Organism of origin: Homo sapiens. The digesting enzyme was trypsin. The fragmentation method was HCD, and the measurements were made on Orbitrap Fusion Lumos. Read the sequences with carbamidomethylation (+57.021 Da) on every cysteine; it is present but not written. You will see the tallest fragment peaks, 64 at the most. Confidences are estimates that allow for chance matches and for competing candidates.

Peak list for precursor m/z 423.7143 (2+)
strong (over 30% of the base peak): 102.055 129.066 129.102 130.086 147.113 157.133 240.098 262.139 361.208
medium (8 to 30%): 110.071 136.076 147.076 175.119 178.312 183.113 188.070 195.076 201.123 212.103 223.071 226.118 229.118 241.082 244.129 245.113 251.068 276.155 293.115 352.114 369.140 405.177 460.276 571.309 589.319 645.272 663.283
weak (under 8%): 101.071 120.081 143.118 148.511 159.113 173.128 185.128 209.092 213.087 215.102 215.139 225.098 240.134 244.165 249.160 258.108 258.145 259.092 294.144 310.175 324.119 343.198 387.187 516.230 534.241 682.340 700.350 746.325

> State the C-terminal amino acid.
Residue: lysine (K).

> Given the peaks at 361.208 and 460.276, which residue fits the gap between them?
Gap of 99.068 observed, consistent with residue mass 99.068 for valine (V).

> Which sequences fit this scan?
EQEVVDK, 0.99

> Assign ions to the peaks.
262.139 → y2
147.113 → y1
361.208 → y3
129.102 → y1-H2O
240.098 → b2-H2O
102.055 → a1
130.086 → y1-NH3
369.140 → b3-H2O
589.319 → y5
460.276 → y4
241.082 → b2-NH3
229.118 → internal EV
201.123 → internal EV-CO
244.129 → y2-H2O
571.309 → y5-H2O
245.113 → y2-NH3
700.350 → y6-NH3
101.071 → imm(Q)
258.108 → b2
215.102 → internal VD
343.198 → y3-H2O